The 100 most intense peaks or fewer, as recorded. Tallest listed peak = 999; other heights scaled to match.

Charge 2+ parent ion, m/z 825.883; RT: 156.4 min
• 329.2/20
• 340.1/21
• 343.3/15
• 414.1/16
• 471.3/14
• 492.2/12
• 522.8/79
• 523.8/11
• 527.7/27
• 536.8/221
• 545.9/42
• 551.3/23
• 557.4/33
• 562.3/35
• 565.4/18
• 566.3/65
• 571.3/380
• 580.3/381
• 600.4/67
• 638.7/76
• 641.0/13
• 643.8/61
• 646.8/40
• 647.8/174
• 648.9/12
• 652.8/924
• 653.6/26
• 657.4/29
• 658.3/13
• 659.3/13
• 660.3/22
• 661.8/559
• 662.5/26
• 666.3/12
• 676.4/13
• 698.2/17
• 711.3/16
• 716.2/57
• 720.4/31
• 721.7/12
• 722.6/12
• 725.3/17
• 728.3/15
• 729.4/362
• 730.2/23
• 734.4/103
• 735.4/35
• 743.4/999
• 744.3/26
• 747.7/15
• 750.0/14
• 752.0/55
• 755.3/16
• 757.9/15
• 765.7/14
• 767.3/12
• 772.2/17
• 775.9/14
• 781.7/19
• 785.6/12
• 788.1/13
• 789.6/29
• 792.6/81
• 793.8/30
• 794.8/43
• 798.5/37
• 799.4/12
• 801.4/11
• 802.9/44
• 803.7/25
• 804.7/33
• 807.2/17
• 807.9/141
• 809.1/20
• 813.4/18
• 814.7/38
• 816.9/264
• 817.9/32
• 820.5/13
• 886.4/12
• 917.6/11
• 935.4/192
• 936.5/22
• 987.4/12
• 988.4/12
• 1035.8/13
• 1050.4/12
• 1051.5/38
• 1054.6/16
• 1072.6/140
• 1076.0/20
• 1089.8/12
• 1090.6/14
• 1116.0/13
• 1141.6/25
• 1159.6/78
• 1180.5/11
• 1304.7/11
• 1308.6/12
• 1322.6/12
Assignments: 329.2 y2 +YF | 1051.5 y8 | 600.4 b3 +(tmt)-LQE | 657.4 b4 +G | 935.4 b6 +YD | 1072.6 b7 +H | 536.8 b7++ | 1159.6 b8 +S | 580.3 b8++ | 661.8 b9++ +Y | 743.4 b10++ +Y | 1141.6 b8-H2O | 571.3 b8-H2O++ | 652.8 b9-H2O++ | 734.4 b10-H2O++ | 792.6 a5 | 816.9 p-H2O++ | 658.3 b4 isotope | 936.5 b6 isotope
Match: (tmt)-LQEGYDHSYYF (99%)
Modified residues: a TMT 6/10/11-plex tag on the N-terminus
Explained intensity: 65%
Bonds covered: 7 of 10
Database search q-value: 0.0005
Species: Rattus norvegicus
Measured neutral mass: 1649.751 Da

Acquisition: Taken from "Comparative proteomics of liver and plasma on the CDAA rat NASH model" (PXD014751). Sample: Rattus norvegicus. Conditions of this sample: strain: Han Wistar (RjHan:WI); time: 12 weeks on diet; diet: CDAA and CSAA animals mixed in one TMT plex. The peptides result from digestion with trypsin. MS instrument: Orbitrap Fusion Lumos | fragmentation: CID. Fragments were measured at unit resolution, so match them within 0.5 m/z.